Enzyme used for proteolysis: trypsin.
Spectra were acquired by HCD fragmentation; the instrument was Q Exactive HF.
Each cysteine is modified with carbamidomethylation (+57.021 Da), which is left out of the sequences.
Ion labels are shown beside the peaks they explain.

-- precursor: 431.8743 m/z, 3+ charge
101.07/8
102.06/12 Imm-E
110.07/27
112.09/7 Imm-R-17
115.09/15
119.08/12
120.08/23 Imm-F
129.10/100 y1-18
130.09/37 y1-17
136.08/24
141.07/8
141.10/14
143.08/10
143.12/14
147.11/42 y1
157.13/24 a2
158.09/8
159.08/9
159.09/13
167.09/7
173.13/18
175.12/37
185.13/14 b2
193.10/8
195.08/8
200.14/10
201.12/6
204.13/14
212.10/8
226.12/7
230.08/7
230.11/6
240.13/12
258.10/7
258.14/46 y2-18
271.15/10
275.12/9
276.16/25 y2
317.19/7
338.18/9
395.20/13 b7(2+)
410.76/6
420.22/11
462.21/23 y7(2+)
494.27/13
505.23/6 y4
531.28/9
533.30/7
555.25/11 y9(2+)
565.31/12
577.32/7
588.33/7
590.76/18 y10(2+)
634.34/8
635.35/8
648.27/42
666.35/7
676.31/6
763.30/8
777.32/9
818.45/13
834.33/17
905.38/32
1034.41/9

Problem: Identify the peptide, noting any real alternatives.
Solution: IAADFRDNDEK [99%]

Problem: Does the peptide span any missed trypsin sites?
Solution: The missed-cleavage count is 1, with no cut after R6.

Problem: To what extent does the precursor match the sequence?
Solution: Theory gives m/z 431.8738; the error is then +1.1 ppm.

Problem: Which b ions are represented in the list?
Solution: b2 and b7.